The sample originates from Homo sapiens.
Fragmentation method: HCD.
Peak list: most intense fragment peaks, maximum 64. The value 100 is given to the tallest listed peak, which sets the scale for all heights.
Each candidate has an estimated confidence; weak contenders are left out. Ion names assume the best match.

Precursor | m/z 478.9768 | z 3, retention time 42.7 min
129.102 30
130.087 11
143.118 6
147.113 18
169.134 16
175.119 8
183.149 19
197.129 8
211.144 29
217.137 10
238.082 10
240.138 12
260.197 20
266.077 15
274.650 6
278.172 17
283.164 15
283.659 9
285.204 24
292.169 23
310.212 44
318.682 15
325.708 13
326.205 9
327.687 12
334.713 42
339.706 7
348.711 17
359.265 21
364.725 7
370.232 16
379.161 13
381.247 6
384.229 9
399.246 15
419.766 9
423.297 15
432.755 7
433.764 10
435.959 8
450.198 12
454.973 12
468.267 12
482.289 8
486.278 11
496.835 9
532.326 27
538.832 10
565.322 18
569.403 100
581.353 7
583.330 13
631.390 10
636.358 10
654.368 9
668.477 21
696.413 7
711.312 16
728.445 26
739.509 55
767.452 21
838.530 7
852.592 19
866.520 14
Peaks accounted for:
y1	147.113
y2	260.197
y3	359.265
y5	569.403
y7	739.509
y8	852.592
b2	285.204
b3	399.246
b5	583.330
b5 2+	292.169
b6	696.413
b6 2+	348.711
b7	767.452
b7 2+	384.229
b8	866.520
b8 2+	433.764
b9 2+	482.289
b10 2+	538.832
y1-H2O	129.102
y1-NH3	130.087
b4-NH3 2+	240.138
b5-H2O	565.322
b5-H2O 2+	283.164
b5-NH3 2+	283.659
b6-H2O 2+	339.706
a8	838.530
int VP-CO	169.134
int PI-CO	183.149
int VP	197.129
int PI	211.144
int VPI	310.212
int IAVP	381.247
int PIVL	423.297
Suggested sequence: RKNPSIAVPIVLK (99%)
Molecular formula: C66H119N19O16
Monoisotopic mass: 1433.9082 Da
Share of listed intensity explained: 62%
Protein: Paired amphipathic helix protein Sin3a (SIN3A, Q96ST3)
Protein positions: 685-697
Protein's organism: Homo sapiens
Residues whose order the peaks leave open: R1-K2, P4-S5